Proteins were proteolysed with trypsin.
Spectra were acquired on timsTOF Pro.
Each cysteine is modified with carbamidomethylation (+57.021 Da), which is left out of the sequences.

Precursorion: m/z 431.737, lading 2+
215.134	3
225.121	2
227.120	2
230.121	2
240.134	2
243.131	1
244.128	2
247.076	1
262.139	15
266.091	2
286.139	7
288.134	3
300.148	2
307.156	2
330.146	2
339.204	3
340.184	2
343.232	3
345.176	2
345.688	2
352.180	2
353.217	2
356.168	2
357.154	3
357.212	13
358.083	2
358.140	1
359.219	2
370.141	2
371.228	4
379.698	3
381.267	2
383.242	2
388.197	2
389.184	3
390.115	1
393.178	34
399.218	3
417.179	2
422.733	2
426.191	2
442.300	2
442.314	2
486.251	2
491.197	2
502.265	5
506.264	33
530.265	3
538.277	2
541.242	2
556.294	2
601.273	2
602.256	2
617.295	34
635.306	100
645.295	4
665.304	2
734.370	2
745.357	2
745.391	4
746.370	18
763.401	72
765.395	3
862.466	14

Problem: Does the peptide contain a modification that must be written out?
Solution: No.

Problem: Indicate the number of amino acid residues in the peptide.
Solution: Length: 7 residues.

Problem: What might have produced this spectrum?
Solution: VKEIMDK [0.99]

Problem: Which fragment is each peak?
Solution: 262.139 y(2), 393.178 y(3), 506.264 y(4), 635.306 y(5), 763.401 y(6), 357.212 b(3), 244.128 y(2)-H2O, 617.295 y(5)-H2O, 745.391 y(6)-H2O, 746.370 y(6)-NH3, 339.204 b(3)-H2O, 340.184 b(3)-NH3, 422.733 precursor-H2O 2+, 862.466 precursor, 243.131 int. EI, 247.076 int. MD, 353.217 int. KEI-H2O, 371.228 int. KEI, 502.265 int. KEIM

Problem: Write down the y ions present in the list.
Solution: y2, y3, y4, y5 and y6.

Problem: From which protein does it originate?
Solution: HesB protein family (CCNA_01934, A0A0H3C942), residues 30 to 36.

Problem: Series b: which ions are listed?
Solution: b3.